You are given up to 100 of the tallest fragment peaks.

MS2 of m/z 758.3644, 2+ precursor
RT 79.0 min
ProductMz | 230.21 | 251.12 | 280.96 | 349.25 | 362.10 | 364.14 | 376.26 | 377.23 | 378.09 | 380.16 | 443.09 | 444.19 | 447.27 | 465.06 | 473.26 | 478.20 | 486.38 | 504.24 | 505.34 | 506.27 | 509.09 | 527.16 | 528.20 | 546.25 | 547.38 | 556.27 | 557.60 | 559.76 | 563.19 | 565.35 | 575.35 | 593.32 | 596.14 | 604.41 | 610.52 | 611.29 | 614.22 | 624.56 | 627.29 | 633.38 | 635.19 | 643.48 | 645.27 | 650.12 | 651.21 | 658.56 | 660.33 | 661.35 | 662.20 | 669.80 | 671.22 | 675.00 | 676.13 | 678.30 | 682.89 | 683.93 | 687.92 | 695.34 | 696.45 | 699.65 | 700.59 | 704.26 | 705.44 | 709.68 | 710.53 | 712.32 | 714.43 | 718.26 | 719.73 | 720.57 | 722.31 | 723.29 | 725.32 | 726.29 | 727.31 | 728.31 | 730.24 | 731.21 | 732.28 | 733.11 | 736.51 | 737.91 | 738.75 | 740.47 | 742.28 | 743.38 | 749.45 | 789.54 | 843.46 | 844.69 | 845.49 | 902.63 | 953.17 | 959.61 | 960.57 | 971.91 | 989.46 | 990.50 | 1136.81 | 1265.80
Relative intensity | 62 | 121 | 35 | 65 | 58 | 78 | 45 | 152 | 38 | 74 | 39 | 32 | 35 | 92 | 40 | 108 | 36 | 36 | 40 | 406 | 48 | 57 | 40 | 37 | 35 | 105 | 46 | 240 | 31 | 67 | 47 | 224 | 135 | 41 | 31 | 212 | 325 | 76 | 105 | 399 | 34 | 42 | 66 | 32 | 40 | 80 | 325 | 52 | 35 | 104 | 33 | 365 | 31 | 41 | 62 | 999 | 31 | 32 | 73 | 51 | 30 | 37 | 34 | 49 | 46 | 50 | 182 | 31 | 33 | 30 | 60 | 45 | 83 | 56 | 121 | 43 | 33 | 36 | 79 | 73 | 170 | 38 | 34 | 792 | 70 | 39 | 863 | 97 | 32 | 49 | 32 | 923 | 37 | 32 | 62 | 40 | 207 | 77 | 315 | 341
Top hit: (+229.16)-TSQENISFETM
P(correct): 99%
Modified residues: a TMT 6/10/11-plex tag on the N-terminus
Molecular formula: C61[13C]4H103N14[15N]O24S
Monoisotopic mass: 1514.7126 Da
Matched intensity: 33%
Bonds covered: 6 of 10
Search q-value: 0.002
Species: Homo sapiens
Residues the ladder does not order: T1-Q3, E4-N5, T10-M11
Explained peaks:
251.12,y2
362.10,y3-H2O
380.16,y3
527.16,y4
546.25,b3
596.14,y5-H2O
614.22,y5
658.56,b4-NH3
727.31,y6
728.31,y6 iso1
749.45,parent-H2O++
789.54,b5
902.63,b6
989.46,b7
990.50,b7 iso1
1136.81,b8
1265.80,b9

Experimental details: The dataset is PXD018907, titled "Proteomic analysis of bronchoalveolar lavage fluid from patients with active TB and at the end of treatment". Derived from Homo sapiens. Exploratory study of the host proteome in bronchoalveolar lavage fluid supernatant from tuberculosis patients, comparing active pretreatment TB cases with clinically cured patients at the end of standard 6-month therapy (one of whom later relapsed). All ten patient samples were multiplexed in a single TMT 10-plex set and fractionated into 10 fractions before LC-MS. Sample details: material: bronchoalveolar lavage fluid supernatant; mixed groups: active TB pretreatment and end of treatment in one TMT set; extract: albumin and IgG depleted, C18 StageTip fractionated peptides; fraction: fraction 1. Digestion of the proteins employed trypsin. Instrument = Orbitrap Fusion Lumos; fragmentation = CID. Expect fragment mass errors of up to 0.5 m/z.